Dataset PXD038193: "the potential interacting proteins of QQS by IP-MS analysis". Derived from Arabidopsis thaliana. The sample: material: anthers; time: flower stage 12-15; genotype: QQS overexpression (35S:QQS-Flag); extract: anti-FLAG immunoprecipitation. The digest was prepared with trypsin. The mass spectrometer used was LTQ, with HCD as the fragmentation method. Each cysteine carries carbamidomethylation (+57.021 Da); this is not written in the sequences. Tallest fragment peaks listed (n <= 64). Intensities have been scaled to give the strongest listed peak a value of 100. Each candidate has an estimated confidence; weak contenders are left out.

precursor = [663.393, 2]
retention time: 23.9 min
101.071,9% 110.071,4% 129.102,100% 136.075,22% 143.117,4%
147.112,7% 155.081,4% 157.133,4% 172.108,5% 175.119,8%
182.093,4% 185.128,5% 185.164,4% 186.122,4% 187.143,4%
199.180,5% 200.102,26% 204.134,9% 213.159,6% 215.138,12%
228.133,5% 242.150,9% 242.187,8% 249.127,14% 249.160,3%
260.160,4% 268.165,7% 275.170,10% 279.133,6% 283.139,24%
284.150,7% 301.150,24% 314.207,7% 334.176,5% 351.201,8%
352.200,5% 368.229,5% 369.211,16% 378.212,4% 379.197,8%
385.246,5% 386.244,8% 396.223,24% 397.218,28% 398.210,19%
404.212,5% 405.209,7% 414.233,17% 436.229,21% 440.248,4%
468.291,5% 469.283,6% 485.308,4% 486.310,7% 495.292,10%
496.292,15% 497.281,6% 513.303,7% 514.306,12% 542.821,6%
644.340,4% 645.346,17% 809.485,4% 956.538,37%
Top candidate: AGLKPTVAAIEAGK
Estimated probability: 0.90
Elemental formula: C59H104N16O18
Theoretical neutral mass: 1324.7715 Da
Bond coverage: 7 of 13
Peak labels: y1 147.112; y2 204.134; y3 275.170; y4 404.212; y10 956.538; y11++ 542.821; b3 242.150; b9 809.485; y1-H2O 129.102; y2-H2O 186.122; a2 101.071